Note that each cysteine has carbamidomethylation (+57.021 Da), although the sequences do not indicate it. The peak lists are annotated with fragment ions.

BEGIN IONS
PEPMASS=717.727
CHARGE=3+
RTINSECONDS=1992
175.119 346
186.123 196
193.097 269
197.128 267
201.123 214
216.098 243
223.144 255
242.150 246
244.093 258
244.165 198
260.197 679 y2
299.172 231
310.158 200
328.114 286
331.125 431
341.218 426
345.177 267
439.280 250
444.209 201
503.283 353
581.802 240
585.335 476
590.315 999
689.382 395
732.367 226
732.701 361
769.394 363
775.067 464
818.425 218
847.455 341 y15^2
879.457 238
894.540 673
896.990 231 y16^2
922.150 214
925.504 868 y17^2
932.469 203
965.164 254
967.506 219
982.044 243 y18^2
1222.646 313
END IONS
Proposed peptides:
  STIGVEFATRSIEVDGKTIK, probable, 90%
Formula: C94H159N25O32
Monoisotopic mass: 2150.1583 Da
Explained intensity: 18%
Backbone bonds with an ion: 5 of 19
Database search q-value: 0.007
Order not shown by the fragments: S1-T2, E6-T18, I19-K20

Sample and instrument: The origin of the sample is Drosophila melanogaster. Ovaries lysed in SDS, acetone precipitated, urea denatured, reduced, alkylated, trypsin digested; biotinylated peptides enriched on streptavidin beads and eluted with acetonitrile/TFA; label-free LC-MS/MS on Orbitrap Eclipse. The digest was prepared with trypsin. Note that the data were acquired on Orbitrap Eclipse with HCD fragmentation.